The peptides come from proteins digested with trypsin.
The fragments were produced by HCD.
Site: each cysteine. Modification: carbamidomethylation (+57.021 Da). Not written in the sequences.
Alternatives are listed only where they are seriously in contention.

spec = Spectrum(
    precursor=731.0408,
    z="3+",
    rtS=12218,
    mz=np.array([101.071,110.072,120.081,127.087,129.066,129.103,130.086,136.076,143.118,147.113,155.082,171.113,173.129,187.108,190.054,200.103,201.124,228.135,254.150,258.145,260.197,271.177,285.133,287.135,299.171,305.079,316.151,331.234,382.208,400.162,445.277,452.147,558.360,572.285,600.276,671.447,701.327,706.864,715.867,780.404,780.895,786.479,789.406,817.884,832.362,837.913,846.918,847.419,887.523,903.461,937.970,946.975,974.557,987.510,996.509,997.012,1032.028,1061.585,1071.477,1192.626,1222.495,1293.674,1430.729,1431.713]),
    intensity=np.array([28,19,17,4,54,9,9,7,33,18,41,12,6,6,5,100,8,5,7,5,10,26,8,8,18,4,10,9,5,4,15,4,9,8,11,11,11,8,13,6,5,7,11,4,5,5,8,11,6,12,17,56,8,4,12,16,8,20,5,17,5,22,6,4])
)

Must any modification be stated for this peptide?
No, none.

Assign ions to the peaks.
{"147.113": "y(1)", "260.197": "y(2)", "331.234": "y(3)", "445.277": "y(4)", "558.360": "y(5)", "671.447": "y(6)", "786.479": "y(7)", "887.523": "y(8)", "974.557": "y(9)", "1061.585": "y(10)", "1192.626": "y(11)", "1293.674": "y(12)", "1430.729": "y(13)", "715.867": "y(13)²⁺", "789.406": "y(14)²⁺", "846.918": "y(15)²⁺", "903.461": "y(16)²⁺", "946.975": "y(17)²⁺", "996.509": "y(18)²⁺", "1032.028": "y(19)²⁺", "129.066": "b(2)", "200.103": "b(3)", "299.171": "b(4)", "129.103": "y(1)-H2O", "130.086": "y(1)-NH3", "706.864": "y(13)-H2O²⁺", "780.404": "y(14)-H2O²⁺", "780.895": "y(14)-NH3²⁺", "837.913": "y(15)-H2O²⁺", "937.970": "y(17)-H2O²⁺", "987.510": "y(18)-H2O²⁺", "600.276": "b(12)-H2O²⁺", "101.071": "a(2)", "271.177": "a(4)", "143.118": "int AV-CO", "171.113": "int AV", "173.129": "int SL-CO", "187.108": "int VS", "201.124": "int SL", "228.135": "int LN", "258.145": "int AVS", "285.133": "int FH", "316.151": "int SLD", "400.162": "int DFH", "110.072": "imm H", "120.081": "imm F", "847.419": "y(15)²⁺ isotope", "997.012": "y(18)²⁺ isotope"}

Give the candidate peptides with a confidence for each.
GAAVSLDFHTMSSTDLLNALK
P(correct): 99%

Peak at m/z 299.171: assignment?
The peak at m/z 299.171 comes from b(4), that is, the first 4 residues (GAAV), charge 1+.

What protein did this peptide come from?
UDP-glucuronosyltransferase 2B4 (UGT2B4, P06133), residues 410 to 430.

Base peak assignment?
The identity of the m/z 200.103 peak is b(3): the first 3 residues (GAA), charge 1+.